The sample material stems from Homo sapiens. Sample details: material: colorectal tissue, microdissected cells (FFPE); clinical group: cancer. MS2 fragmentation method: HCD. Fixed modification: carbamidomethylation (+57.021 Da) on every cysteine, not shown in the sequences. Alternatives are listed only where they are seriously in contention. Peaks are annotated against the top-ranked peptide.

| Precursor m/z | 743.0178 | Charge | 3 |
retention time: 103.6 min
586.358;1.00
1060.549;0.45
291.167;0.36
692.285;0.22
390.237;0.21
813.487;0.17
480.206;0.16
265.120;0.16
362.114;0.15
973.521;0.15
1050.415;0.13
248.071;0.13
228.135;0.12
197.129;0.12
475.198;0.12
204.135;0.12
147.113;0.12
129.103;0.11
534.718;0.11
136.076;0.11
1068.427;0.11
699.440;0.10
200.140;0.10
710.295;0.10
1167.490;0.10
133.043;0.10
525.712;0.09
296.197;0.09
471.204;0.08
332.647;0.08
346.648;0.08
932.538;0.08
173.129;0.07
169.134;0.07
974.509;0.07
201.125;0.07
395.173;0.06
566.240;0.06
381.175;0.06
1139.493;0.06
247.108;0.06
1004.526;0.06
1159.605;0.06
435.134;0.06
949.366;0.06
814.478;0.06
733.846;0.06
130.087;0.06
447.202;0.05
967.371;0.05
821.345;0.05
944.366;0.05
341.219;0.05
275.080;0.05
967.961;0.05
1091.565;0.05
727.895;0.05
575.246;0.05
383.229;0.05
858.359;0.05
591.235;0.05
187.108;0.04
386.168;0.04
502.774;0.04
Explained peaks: 129.103 (y1-H2O+), 130.087 (y1-NH3+), 133.043 (immonium C(cam)), 136.076 (immonium Y), 147.113 (y1+), 169.134 (int. PV-CO), 173.129 (int. TV-CO), 187.108 (y2-NH3+), 197.129 (int. PV), 200.140 (int. NI-CO), 201.125 (int. TV), 204.135 (y2+), 228.135 (int. NI), 248.071 (int. SC), 265.120 (a2+), 275.080 (int. CN), 291.167 (y3+), 296.197 (int. PVV), 341.219 (y7-H2O++), 346.648 (b5-H2O++), 362.114 (int. SCN), 383.229 (int. PVVS), 390.237 (y4+), 395.173 (b6-H2O++), 435.134 (b3-H2O+), 475.198 (int. SCNI), 480.206 (int. YCR), 525.712 (b8-H2O++), 534.718 (b8++), 575.246 (b9-H2O++), 586.358 (y6+), 591.235 (b4-H2O+), 692.285 (b5-H2O+), 699.440 (y7+), 710.295 (b5+), 813.487 (y8+), 821.345 (b13++), 949.366 (b7-H2O+), 967.371 (b7+), 967.961 (y17++), 973.521 (y9+), 1050.415 (b8-H2O+), 1060.549 (y10+), 1068.427 (b8+), 1159.605 (y11+), 1167.490 (b9+)
Candidate: EYCRTPCTVSCNIPVVSGK (confident)
Monoisotopic mass: 2226.0231 Da | Intensity explained: 85% | Order not fixed by the main ion series: E1-Y2, C3-T5, P6-C7, P14-V15